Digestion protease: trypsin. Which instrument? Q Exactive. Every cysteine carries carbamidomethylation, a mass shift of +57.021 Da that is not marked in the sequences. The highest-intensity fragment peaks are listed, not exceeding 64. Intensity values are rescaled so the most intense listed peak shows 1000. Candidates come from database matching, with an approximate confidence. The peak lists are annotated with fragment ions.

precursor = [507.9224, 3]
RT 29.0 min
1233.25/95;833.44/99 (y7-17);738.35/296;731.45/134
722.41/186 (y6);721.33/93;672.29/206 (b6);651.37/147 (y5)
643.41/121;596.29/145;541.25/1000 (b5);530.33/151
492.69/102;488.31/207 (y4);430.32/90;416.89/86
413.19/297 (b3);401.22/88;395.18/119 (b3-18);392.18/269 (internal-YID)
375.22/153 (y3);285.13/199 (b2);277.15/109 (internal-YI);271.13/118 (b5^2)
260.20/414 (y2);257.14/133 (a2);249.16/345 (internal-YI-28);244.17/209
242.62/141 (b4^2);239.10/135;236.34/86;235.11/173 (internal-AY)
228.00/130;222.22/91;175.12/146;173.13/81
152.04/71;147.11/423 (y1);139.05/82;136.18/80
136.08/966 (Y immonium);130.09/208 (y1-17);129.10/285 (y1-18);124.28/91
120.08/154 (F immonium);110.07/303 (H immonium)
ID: HFQAGMQAYIDIK - 0.99
Mods: none
Formula: C69H104N18O19S
Theoretical neutral mass: 1520.7446 Da
Mass error: +0.5 ppm
Matched intensity: 72%
Bond coverage: 11 of 12
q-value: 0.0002